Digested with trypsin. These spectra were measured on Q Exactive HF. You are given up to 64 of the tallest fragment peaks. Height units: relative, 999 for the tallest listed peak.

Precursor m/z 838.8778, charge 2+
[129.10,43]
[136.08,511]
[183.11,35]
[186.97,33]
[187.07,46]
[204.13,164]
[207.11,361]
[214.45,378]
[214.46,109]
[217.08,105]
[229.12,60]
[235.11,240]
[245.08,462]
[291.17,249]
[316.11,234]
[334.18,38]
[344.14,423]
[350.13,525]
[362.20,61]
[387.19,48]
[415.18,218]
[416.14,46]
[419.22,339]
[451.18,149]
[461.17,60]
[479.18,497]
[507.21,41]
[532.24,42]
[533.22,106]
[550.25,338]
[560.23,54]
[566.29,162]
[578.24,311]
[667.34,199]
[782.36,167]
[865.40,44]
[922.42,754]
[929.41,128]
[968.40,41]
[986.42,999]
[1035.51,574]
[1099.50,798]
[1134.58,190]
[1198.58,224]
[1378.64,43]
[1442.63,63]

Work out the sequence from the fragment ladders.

The precursor is at m/z 838.8778, its charge is 2+, and its neutral mass is 1675.741 Da.

y series | from C-terminus | start H2O + H+ (19.018):
y2 204.13: +185.11 = tentatively G + K, order unknown
y3 291.17: +87.04 = S
y4 362.20: +71.03 = A
y5 419.22: +57.02 = G
y6 566.29: +147.07 = F
y7 667.34: +101.05 = T
y8 782.36: +115.02 = a mass that would fit D
y9 929.41: +147.05 = M(+15.99)
y10 986.42: +57.01 = G
y11 1099.50: +113.08 = L/I
y12 1198.58: +99.08 = V
y14 1442.63: +244.05 = tentatively D + E, order unknown
Spacing between the final y ion and MH+: 234.12 = tentatively A + Y, or F + S, or H + P, order unknown

b ions, from the N-terminus, starting at a proton (1.007):
b2 235.11: +234.10 = tentatively A + Y, or F + S, or H + P, order unknown
b3 350.13: +115.02 = D
b4 479.18: +129.05 = E
b5 578.24: +99.06 = V

Partial sequence: [234.10]DEVLGM(ox)[115.02]TFGAS[185.11]. L is written for L/I.

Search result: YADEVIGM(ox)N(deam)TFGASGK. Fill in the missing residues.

- YA: calculated 234.100, observed 234.10
- N(deam): calculated 115.027, observed 115.02
- GK: calculated 185.116, observed 185.11
Calculated mass 1675.740 Da; observed 1675.741 Da.

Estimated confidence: very strong, 99%
Ions assigned:
204.13,y2
291.17,y3
362.20,y4
419.22,y5
566.29,y6
667.34,y7
782.36,y8
929.41,y9
986.42,y10
1099.50,y11
1198.58,y12
1442.63,y14
235.11,b2
350.13,b3
479.18,b4
578.24,b5
129.10,y1-H2O
865.40,y9-CH4SO
922.42,y10-CH4SO
968.40,y10-H2O
1035.51,y11-CH4SO
1134.58,y12-CH4SO
1378.64,y14-CH4SO
461.17,b4-H2O
560.23,b5-H2O
207.11,a2
451.18,a4
550.25,a5
187.07,AD internal
217.08,N(deam)T internal
229.12,EV internal
245.08,DE internal
316.11,ADE internal
344.14,DEV internal
415.18,ADEV internal
136.08,imm. Y